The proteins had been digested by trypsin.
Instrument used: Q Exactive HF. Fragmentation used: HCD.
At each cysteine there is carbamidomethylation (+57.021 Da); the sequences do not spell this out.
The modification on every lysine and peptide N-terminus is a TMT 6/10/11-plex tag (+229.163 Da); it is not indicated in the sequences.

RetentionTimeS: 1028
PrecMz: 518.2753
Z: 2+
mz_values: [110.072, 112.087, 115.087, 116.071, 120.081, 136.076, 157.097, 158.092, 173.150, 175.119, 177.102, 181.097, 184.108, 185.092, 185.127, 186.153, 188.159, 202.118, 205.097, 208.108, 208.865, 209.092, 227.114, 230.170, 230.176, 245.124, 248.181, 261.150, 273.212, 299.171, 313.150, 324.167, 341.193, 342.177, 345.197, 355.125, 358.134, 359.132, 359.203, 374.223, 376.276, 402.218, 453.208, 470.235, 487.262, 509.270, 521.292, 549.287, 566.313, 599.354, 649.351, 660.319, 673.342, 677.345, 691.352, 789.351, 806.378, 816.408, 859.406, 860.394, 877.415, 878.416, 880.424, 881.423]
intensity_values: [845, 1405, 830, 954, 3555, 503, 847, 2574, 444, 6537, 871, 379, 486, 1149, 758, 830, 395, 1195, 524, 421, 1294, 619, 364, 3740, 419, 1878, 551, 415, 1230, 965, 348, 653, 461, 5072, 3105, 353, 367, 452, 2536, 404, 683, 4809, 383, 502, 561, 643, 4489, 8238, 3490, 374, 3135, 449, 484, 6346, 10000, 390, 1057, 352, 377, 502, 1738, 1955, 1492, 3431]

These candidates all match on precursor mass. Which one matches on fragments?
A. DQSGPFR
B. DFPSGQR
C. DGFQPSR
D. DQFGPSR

C; DGFQPSR. For the b and y ions, the match counts are 3 for A, 3 for B, 8 for C and 5 for D.

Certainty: 99%
Fragment ions:
175.12 y1
359.20 y3
487.26 y4
691.35 y6
345.20 b1
402.22 b2
549.29 b3
677.35 b4
158.09 y1-NH3
245.12 y2-NH3
341.19 y3-H2O
342.18 y3-NH3
470.24 y4-NH3
673.34 y6-H2O
660.32 b4-NH3
374.22 a2
521.29 a3
649.35 a4
509.27 parent-H2O++
157.10 PS-CO internal
177.10 GF-CO internal
185.09 PS internal
205.10 GF internal
313.15 QPS internal
112.09 R-NH3 immonium
120.08 F immonium
230.17 intact tag